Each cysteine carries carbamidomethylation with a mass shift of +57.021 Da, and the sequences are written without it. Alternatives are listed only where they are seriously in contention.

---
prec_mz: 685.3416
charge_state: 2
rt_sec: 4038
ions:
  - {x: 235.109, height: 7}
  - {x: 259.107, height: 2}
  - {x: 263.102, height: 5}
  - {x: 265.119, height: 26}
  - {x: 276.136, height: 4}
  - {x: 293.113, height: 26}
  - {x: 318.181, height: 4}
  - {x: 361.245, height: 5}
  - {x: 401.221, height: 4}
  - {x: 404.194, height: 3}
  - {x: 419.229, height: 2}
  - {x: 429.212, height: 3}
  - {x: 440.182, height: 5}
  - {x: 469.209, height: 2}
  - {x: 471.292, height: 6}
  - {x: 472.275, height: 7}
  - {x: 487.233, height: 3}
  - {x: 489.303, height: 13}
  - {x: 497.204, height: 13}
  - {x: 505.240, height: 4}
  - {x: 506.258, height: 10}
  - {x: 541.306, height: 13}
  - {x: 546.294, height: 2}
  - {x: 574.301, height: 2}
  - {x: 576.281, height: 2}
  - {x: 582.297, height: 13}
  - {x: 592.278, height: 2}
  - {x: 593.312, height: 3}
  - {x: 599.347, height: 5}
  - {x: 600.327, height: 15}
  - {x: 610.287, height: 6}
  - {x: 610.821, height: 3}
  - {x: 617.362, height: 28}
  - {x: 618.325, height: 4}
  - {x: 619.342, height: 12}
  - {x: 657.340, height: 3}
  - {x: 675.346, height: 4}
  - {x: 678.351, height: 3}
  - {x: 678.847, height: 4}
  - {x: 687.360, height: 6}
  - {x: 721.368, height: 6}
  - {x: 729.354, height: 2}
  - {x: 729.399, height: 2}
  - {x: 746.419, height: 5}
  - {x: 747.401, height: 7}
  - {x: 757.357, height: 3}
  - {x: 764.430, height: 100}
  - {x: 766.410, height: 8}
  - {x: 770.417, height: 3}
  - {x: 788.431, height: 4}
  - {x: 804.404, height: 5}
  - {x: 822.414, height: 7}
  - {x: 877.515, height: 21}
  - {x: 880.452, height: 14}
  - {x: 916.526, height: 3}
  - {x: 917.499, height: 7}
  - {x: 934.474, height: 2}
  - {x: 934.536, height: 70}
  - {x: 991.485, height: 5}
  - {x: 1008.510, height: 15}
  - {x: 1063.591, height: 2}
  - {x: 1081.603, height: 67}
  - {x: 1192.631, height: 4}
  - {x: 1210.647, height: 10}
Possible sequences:
#1 DFVQNFITTER - 90%
Mods: none
Precursor mass error: +0.9 ppm
Explained intensity: 11%
Bonds covered: 6 of 10
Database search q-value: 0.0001
Order taken from the database: D1-F2, T8-R11
Fragment assignments: a2 235.109 | b2 263.102 | y4 506.258 | y5 619.342 | y6 766.410 | y7 880.452 | y8-NH3 991.485 | y8 1008.510

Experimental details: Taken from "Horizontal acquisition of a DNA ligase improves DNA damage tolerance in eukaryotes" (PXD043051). The sample was obtained from Adineta vaga. Sample conditions: material: whole animal soluble protein extract. Proteins were digested with trypsin. Instrument of acquisition: timsTOF Pro.